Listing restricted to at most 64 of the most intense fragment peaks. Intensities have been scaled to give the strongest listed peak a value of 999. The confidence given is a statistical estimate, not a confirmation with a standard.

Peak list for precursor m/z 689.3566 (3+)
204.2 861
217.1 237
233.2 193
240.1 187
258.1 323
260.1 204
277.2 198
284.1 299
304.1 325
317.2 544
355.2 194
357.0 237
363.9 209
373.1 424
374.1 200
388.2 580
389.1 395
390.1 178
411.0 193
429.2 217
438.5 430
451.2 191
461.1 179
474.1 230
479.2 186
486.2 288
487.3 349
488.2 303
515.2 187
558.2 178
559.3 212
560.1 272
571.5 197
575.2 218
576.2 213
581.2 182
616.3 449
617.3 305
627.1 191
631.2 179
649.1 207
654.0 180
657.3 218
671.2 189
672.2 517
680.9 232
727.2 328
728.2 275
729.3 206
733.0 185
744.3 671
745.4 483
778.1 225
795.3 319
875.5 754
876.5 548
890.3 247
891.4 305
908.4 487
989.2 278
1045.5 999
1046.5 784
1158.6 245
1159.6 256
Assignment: GTYTDEQIIGLMQEVALGK [almost certain]
PTMs: none
Error: +3.8 ppm
Bonds covered: 10 of 18
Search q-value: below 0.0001
Taxon: Bacillus subtilis
Observed mass: 2065.048 Da
Residues the ladder does not order: G1-Q7, G10-L11, G18-K19
Ion assignments: 204.2 -> y2, 304.1 -> b3-H2O, 317.2 -> y3, 388.2 -> y4, 487.3 -> y5, 616.3 -> y6, 744.3 -> y7, 795.3 -> b7, 875.5 -> y8, 890.3 -> b8-H2O, 891.4 -> b8-NH3, 908.4 -> b8, 1045.5 -> y10, 1046.5 -> y10 iso1, 1158.6 -> y11

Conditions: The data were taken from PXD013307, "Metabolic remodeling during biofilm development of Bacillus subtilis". Species of origin: Bacillus subtilis subsp. subtilis NCIB 3610 = ATCC 6051 = DSM 10. Sample conditions: strain: NCIB 3610; material: pellicle biofilm cells; time: 28 h. Proteins were digested with trypsin. MS/MS fragmentation: HCD. Fragments were measured at unit resolution, so match them within 0.5 m/z.